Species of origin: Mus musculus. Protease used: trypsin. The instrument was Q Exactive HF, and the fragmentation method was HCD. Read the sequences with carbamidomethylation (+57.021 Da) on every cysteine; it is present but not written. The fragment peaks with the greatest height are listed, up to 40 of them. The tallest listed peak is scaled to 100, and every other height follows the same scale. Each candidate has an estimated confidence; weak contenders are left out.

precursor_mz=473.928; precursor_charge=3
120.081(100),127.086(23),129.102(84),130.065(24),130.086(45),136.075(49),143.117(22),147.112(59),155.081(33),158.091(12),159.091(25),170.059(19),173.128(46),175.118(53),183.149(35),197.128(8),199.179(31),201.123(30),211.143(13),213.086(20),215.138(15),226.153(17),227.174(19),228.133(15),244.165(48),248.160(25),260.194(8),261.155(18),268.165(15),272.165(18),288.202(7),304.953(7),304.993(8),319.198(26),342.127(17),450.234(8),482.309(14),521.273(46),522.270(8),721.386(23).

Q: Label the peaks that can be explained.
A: 147.112 y1, 248.160 y2, 319.198 y3, 450.234 y4, 521.273 y5, 721.386 y7, 227.174 b2, 129.102 y1-H2O, 130.086 y1-NH3, 199.179 a2

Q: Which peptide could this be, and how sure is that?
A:
- LIEETISIAMATK (very high)

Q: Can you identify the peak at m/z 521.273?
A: m/z 521.273: y5, the last 5 residues (AMATK), charge 1+.

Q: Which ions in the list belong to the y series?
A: y1, y2, y3, y4, y5 and y7.

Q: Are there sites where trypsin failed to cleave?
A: None present.

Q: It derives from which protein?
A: Golgi SNAP receptor complex member 1 (Gosr1, O88630), residues 176 to 188.